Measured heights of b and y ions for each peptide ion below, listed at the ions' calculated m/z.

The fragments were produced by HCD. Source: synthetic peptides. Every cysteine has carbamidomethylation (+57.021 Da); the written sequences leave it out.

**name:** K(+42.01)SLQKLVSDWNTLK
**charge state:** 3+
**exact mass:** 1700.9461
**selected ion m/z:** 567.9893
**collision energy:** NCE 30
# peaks
147.113(150) y1; 258.145(150) b2; 260.197(80) y2; 314.195(50) b5^2
361.245(70) y3; 370.737(180) b6^2; 371.229(140) b3; 420.271(80) b7^2
432.217(20) y7^2; 463.787(10) b8^2; 475.287(80) y4; 499.287(200) b4
521.301(20) b9^2; 602.340(80) y10^2; 614.340(10) b10^2; 627.382(230) b5
661.367(250) y5; 666.370(50) y11^2; 721.886(20) b12^2; 722.912(120) y12^2
740.466(390) b6; 766.428(230) y13^2; 776.394(210) y6; 839.535(80) b7
863.426(999) y7; 962.494(330) y8; 1041.594(40) b9; 1075.578(120) y9
1203.673(30) y10

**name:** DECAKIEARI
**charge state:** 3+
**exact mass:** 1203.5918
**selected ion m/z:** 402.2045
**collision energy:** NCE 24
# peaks
132.102(30) y1; 245.077(140) b2; 288.203(10) y2; 301.187(30) y5^2
359.240(160) y3; 365.235(100) y6^2; 400.753(230) y7^2; 405.107(40) b3
476.145(20) b4; 480.768(999) y8^2; 488.283(330) y4; 545.290(80) y9^2
601.367(170) y5; 729.462(50) y6

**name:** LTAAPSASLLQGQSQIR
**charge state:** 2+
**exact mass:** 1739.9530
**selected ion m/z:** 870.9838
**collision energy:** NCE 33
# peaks
175.119(118) y1; 215.139(150) b2; 286.176(226) b3; 288.203(54) y2
357.213(161) b4; 416.262(43) y3; 454.266(21) b5; 503.294(129) y4
612.335(21) b7; 631.352(54) y5; 688.374(430) y6; 692.881(376) y13^2
699.367(11) b8; 728.399(54) y14^2; 812.451(11) b9; 816.432(408) y7
929.516(365) y8; 1042.600(140) y9; 1129.632(279) y10; 1200.670(107) y11
1287.702(140) y12; 1384.754(999) y13; 1455.791(43) y14; 1526.828(43) y15

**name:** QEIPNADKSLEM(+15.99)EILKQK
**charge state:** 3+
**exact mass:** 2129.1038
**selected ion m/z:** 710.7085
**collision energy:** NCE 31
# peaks
147.113(80) y1; 258.108(420) b2; 275.171(120) y2; 371.193(200) b3
403.266(90) y3; 453.260(20) y7^2; 516.350(90) y4; 613.307(20) b11^2
629.434(40) y5; 681.887(40) y11^2; 739.400(40) y12^2; 751.346(20) b13^2
758.477(40) y6; 774.919(90) y13^2; 831.940(120) y14^2; 880.467(999) y15^2
905.512(100) y7; 928.477(20) b16^2; 937.009(150) y16^2; 992.506(30) b17^2
1001.530(20) y17^2; 1034.555(30) y8; 1096.563(20) b10; 1147.639(30) y9
1234.671(60) y10; 1362.766(20) y11

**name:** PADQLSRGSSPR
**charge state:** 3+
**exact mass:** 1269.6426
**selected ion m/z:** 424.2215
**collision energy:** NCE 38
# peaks
169.097(90) b2; 175.119(160) y1; 272.172(90) y2; 284.124(50) b3
330.183(10) y6^2; 359.204(40) y3; 373.699(70) y7^2; 412.183(30) b4
430.241(90) y8^2; 446.236(50) y4; 494.270(759) y9^2; 503.257(260) y5
551.784(410) y10^2; 587.302(999) y11^2

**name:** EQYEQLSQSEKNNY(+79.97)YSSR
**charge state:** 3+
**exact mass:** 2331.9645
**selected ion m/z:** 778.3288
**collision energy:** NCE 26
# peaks
258.108(280) b2; 349.183(30) y3; 421.172(140) b3; 512.246(90) y4
550.214(20) b4; 556.232(100) y8^2; 620.753(50) y9^2; 664.269(270) y10^2
678.273(10) b5; 728.299(70) y11^2; 755.276(70) y5; 771.815(999) y12^2
828.357(629) y13^2; 869.319(50) y6; 892.386(250) y14^2; 956.907(390) y15^2
983.362(70) y7; 1038.439(949) y16^2; 1111.457(30) y8; 1327.531(20) y10

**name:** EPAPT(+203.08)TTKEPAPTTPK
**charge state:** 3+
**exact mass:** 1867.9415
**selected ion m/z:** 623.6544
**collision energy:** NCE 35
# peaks
147.113(140) y1; 227.103(20) b2; 244.166(999) y2; 272.160(60) y5^2
298.140(20) b3; 345.213(130) y3; 356.205(30) y7^2; 446.261(20) y4
543.314(360) y5; 585.822(20) y11^2; 614.351(60) y6; 711.404(539) y7
840.446(180) y8; 968.541(150) y9; 1069.589(140) y10; 1170.636(130) y11

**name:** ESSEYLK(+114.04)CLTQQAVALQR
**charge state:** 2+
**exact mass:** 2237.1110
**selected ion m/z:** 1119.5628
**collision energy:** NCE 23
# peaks
175.119(210) y1; 303.178(350) y2; 416.262(480) y3; 487.299(999) y4
586.367(260) y5; 596.220(100) b5; 657.404(320) y6; 709.304(120) b6
765.414(180) y12^2; 785.463(330) y7; 821.956(260) y13^2; 903.488(280) y14^2
913.521(290) y8; 951.442(460) b7; 968.009(70) y15^2; 1011.525(150) y16^2
1014.569(490) y9; 1055.042(50) y17^2; 1111.472(290) b8; 1127.653(270) y10
1224.557(220) b9; 1287.684(749) y11; 1325.604(150) b10; 1453.663(130) b11
1529.822(280) y12; 1581.721(90) b12; 1642.906(100) y13; 1652.758(90) b13
1751.827(270) b14; 1822.864(90) b15; 1935.948(70) b16

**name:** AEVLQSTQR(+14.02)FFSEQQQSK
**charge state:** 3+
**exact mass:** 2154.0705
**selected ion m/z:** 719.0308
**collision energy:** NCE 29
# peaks
147.113(20) y1; 201.087(719) b2; 234.145(70) y2; 300.155(509) b3
362.203(30) y3; 413.239(90) b4; 490.262(30) y4; 514.280(40) b9^2
541.298(20) b5; 618.321(50) y5; 649.828(50) y10^2; 713.857(50) y11^2
747.363(50) y6; 764.381(180) y12^2; 807.897(809) y13^2; 834.395(140) y7
871.926(999) y14^2; 928.469(909) y15^2; 978.003(450) y16^2; 981.464(60) y8
1128.532(30) y9

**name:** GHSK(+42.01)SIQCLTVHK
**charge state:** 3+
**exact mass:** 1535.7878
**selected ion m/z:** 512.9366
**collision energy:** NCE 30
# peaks
147.113(240) y1; 195.088(380) b2; 226.616(20) b4^2; 242.648(20) y4^2
270.132(170) b5^2; 282.120(50) b3; 284.172(549) y2; 299.190(50) y5^2
326.674(100) b6^2; 379.205(130) y6^2; 383.240(160) y3; 390.704(110) b7^2
443.234(60) y7^2; 452.225(240) b4; 470.719(110) b8^2; 484.288(569) y4
539.257(739) b5; 597.372(490) y5; 628.345(30) y10^2; 652.341(480) b6
671.861(160) y11^2; 695.848(150) b12^2; 740.390(110) y12^2; 757.403(999) y6
780.400(270) b7; 885.461(320) y7; 940.431(100) b8; 998.545(20) y8
1085.577(90) y9; 1253.631(20) b11

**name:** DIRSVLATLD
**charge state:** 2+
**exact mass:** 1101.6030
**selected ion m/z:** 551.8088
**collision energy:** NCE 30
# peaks
134.045(60) y1; 229.118(30) b2; 247.129(420) y2; 286.164(10) b5^2
342.706(30) b6^2; 348.177(60) y3; 378.224(50) b7^2; 385.219(20) b3
419.214(20) y4; 428.748(90) b8^2; 472.251(20) b4; 571.320(160) b5
684.404(300) b6; 755.441(460) b7; 856.489(999) b8; 969.573(40) b9

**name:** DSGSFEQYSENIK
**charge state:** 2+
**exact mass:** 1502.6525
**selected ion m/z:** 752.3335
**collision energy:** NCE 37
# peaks
147.113(460) y1; 203.066(689) b2; 260.088(330) b3; 260.197(340) y2
347.120(340) b4; 374.240(639) y3; 494.188(340) b5; 503.282(320) y4
579.277(100) y9^2; 590.314(999) y5; 623.231(70) b6; 751.289(70) b7
753.378(799) y6; 881.436(360) y7; 1010.479(460) y8; 1157.547(220) y9
1244.579(50) y10; 1301.601(40) y11

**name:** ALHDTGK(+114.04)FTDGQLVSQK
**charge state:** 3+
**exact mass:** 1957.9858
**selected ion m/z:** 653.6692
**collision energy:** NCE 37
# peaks
147.113(410) y1; 185.128(70) b2; 275.171(150) y2; 322.187(480) b3
362.203(999) y3; 419.214(50) b7^2; 437.214(320) b4; 461.272(410) y4
488.259(40) y9^2; 538.262(220) b5; 543.272(50) b9^2; 574.356(320) y5
595.283(190) b6; 702.414(60) y6; 759.436(460) y7; 837.421(180) b7
874.463(380) y8; 975.511(290) y9; 1122.579(150) y10; 1257.586(40) b11

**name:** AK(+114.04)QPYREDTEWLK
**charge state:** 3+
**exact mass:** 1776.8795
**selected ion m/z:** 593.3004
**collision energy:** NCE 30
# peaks
147.113(200) y1; 260.197(100) y2; 288.163(10) y4^2; 314.182(130) b2
442.241(160) b3; 446.276(70) y3; 538.772(40) y8^2; 602.291(20) b9^2
620.304(30) y9^2; 666.813(40) b10^2; 668.830(999) y10^2; 676.366(60) y5
732.859(739) y11^2; 759.852(40) b11^2; 791.393(10) y6; 816.394(20) b12^2
853.928(80) y12^2; 920.436(20) y7; 1332.618(30) b10